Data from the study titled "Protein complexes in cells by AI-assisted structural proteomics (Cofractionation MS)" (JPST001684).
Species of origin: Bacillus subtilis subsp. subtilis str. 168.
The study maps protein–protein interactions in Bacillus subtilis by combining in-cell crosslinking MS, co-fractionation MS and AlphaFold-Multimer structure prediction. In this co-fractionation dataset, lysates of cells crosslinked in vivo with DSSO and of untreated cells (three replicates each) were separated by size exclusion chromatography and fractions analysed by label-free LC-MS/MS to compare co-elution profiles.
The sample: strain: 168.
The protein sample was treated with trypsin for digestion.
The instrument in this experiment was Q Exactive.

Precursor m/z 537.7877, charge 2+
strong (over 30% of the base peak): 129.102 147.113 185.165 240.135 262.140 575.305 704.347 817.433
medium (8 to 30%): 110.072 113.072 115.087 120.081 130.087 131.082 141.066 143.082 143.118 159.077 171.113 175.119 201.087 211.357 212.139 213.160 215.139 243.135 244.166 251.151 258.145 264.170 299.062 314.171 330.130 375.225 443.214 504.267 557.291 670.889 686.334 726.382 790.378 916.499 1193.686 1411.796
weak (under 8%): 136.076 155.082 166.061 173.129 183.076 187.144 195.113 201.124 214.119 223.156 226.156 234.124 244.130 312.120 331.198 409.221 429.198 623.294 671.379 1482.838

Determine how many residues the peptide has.
It has 10 residues.

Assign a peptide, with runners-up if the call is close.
{"GTVIEAELDK": 0.99}

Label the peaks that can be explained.
y1 147.113
y2 262.140
y3 375.225
y4 504.267
y5 575.305
y6 704.347
y7 817.433
y7^2 409.221
y8 916.499
b2 159.077
b3 258.145
y1-H2O 129.102
y1-NH3 130.087
y2-H2O 244.130
y5-H2O 557.291
y6-H2O 686.334
b2-H2O 141.066
b3-H2O 240.135
a2 131.082
int TV-CO 173.129
int EA-H2O 183.076
int VI-CO 185.165
int EA 201.087
int TV 201.124
int VI 213.160
int IE-CO 215.139
int IE 243.135
int EAE-H2O 312.120
int IEA 314.171
int EAE 330.130
int AELD 429.198
int IEAE 443.214